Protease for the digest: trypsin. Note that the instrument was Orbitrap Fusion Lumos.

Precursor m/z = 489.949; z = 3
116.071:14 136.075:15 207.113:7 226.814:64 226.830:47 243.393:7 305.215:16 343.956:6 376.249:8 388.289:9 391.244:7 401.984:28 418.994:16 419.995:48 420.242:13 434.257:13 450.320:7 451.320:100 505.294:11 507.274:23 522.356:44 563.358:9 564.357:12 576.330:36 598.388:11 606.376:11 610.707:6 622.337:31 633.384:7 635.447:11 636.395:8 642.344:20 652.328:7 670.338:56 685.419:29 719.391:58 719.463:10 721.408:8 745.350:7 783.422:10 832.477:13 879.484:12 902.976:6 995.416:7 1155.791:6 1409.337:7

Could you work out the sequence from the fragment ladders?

Converting the precursor at m/z 489.949 (3+) to neutral mass gives 1466.825 Da.

In the y series, reading runs from the C-terminus and begins at water plus a proton (19.018):
y1 451.320: +432.302 = K(+304.21)
y2 598.388: +147.068 = F
y3 685.419: +87.031 = S
From the last y ion up to MH+: 782.41 = a gap of unknown composition

From the N-terminus, the b series, with one proton (1.007) as its origin:
b1 420.242: +419.235 = D with the terminal +304.21
b2 507.274: +87.032 = S
b3 670.338: +163.064 = Y
b4 783.422: +113.084 = L/I
MH+ minus water minus the last b ion: 666.40 = a gap of unknown composition

The match is [+304.2071]-DSYISFK[+304.2071] (calculated mass 1466.827 Da). The ladders do not distinguish L from I.

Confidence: very high, 99%
Fragment assignments: 136.075 [imm Y], 305.215 [whole tag], 391.244 [y4-NH3++], 420.242 [b1], 451.320 [y1], 507.274 [b2], 598.388 [y2], 642.344 [a3], 652.328 [b3-H2O], 670.338 [b3], 685.419 [y3], 783.422 [b4]